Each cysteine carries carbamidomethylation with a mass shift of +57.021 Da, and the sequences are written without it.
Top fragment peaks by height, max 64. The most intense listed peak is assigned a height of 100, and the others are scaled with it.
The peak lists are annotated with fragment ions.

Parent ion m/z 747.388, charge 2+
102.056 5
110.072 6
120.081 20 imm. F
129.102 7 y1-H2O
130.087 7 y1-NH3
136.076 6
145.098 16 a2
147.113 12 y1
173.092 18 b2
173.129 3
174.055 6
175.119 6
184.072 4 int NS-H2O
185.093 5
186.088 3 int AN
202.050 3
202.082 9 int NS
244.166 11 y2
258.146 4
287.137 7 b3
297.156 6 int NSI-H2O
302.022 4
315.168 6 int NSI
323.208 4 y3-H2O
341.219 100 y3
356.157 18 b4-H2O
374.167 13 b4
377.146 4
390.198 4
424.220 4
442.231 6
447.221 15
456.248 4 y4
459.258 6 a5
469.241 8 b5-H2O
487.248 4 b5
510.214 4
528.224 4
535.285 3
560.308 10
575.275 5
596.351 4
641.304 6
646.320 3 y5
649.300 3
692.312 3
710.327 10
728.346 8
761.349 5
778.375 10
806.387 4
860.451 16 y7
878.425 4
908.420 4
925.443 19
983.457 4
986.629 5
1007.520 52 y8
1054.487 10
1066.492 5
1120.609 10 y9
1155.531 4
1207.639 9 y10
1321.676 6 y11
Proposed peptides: {"TANSIFLTW(kyn)DPPK": "90%"}
Modifications: oxidation to kynurenine on W9 | Formula: C69H104N16O21 | Explained intensity: 64% | Measured neutral mass: 1492.761 Da | Residues the ladder does not order: T1-A2, L7-T8

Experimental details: The material is from Homo sapiens. SDS lysis, bead homogenisation, SP3 clean-up, trypsin/LysC digestion, StageTips; pooled peptide reference; nanoLC C18 200-min gradient; Q Exactive HF-X Top20 DDA (reference) or Orbitrap Fusion (individual samples); label-free. Sample conditions: run type: pooled QC; method: Q Exactive HF-X, label-free data-dependent acquisition, unfractionated. Digest: trypsin. Fragmentation was done with HCD.